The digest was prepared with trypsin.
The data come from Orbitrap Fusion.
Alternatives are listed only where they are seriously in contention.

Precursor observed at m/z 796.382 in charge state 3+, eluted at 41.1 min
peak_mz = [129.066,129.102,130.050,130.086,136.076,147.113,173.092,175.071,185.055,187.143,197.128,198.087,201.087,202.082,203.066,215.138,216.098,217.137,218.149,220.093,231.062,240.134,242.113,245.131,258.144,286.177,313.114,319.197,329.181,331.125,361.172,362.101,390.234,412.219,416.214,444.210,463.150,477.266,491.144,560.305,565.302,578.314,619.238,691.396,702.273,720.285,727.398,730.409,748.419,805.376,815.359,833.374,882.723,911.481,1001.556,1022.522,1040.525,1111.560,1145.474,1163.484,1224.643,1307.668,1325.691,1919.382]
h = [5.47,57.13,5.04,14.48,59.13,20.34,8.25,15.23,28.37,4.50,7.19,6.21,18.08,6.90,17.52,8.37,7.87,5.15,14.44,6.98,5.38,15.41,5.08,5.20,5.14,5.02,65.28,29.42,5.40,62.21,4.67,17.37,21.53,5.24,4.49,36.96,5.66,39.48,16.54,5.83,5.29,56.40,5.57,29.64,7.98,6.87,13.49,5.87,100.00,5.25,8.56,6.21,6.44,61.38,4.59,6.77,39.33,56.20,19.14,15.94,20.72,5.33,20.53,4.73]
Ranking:
- DSQLMDDEKTLAEYGLTSATAK (0.99)
Mods: none | Matched intensity: 91% | Bonds covered: 17 of 21 | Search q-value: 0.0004 | Residues the ladder does not order: D1-S2, M5-E8
Marked peaks: 129.102 y1-18, 130.086 y1-17, 136.076 immonium Y, 147.113 y1, 173.092 internal AT, 175.071 a2, 185.055 b2-18, 187.143 internal TL-28, 197.128 internal TL-18, 198.087 internal SQ-18, 201.087 internal AE, 203.066 b2, 215.138 internal TL, 216.098 internal SQ, 217.137 internal LM-28, 218.149 y2, 231.062 internal DD, 240.134 internal EK-18, 245.131 internal LM, 258.144 internal EK, 286.177 internal TLA, 313.114 b3-18, 319.197 y3, 329.181 internal SQL, 331.125 b3, 361.172 internal TSAT, 362.101 internal MDD, 390.234 y4, 416.214 a4, 444.210 b4, 477.266 y5, 491.144 internal MDDE, 560.305 y6-18, 578.314 y6, 691.396 y7, 727.398 y14(2+), 730.409 y8-18, 748.419 y8, 911.481 y9, 1022.522 y10-18, 1040.525 y10, 1111.560 y11, 1145.474 b10-18, 1163.484 b10, 1224.643 y12, 1325.691 y13